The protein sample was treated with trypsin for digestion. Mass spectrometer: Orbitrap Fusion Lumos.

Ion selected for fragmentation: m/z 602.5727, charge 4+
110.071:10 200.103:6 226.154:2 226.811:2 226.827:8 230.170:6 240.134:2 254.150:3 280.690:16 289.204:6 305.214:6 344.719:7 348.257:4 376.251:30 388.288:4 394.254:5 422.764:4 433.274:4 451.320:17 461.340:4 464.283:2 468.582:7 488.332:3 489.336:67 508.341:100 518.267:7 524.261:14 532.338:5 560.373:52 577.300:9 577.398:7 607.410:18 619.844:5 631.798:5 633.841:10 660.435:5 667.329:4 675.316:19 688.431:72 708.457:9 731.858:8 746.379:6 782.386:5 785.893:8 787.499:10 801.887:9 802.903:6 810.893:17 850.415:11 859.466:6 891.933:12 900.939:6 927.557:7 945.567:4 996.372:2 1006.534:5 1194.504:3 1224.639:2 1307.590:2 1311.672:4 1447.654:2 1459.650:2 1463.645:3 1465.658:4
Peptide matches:
  [TMTpro]-AIAQVGTISANSDETVGK[TMTpro] with a potassium ion in place of a proton (+37.956 Da) (unlocalised) - 0.90
Precursor neutral mass: 2406.262 Da
Fragment ions: int. AQ = 200.103 | intact tag = 305.214 | a1 = 348.257 | b1 = 376.251 | y1 = 451.320 | a2 = 461.340 | b2 = 489.336 | y2 = 508.341 | b3 = 560.373 | y3 = 607.410 | y9^2 = 631.798 | a4 = 660.435 | y10^2 = 675.316 | b4 = 688.431 | y4 = 708.457 | y11^2 = 731.858 | y12^2 = 782.386 | b5 = 787.499 | y13-H2O^2 = 801.887 | y13^2 = 810.893 | b7-H2O = 927.557 | b7 = 945.567